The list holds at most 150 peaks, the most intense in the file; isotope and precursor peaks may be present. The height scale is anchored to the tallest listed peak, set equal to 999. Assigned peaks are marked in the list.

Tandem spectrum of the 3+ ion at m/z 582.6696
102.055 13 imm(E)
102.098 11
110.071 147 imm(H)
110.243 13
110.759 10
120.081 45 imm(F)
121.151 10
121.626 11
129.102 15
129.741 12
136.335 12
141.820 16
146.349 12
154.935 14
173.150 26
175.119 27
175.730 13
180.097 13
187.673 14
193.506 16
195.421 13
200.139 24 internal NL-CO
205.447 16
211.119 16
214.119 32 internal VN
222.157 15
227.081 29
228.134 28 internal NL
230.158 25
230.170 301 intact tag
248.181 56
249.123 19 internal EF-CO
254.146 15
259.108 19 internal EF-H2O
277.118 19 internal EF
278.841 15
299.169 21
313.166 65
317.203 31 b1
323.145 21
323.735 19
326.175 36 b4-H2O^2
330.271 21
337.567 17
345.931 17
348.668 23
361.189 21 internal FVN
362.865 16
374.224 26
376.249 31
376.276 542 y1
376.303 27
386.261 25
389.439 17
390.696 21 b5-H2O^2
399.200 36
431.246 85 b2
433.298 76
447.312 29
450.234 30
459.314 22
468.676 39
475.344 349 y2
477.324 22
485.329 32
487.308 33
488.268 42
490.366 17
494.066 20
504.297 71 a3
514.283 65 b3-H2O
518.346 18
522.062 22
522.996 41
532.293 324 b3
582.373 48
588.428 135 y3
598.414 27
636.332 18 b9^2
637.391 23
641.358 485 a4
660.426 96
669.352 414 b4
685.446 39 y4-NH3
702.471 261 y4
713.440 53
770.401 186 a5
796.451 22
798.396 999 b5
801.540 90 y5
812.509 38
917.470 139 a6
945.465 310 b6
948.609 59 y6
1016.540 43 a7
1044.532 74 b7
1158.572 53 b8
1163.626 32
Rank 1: (tmt)-SNTHEFVNLVK(tmt) (0.99)
Modified residues: a TMT 6/10/11-plex tag on the N-terminus and a TMT 6/10/11-plex tag on K11
Error: -0.5 ppm
Explained intensity: 77%
Backbone bonds with an ion: 10 of 10
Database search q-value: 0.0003
Neutral mass: 1744.987 Da

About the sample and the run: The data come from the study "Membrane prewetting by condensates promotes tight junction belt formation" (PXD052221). The material is from Canis lupus familiaris. The sample: strain: MDCK-II. Peptides were generated by digestion with trypsin. MS instrument: Orbitrap Fusion Lumos.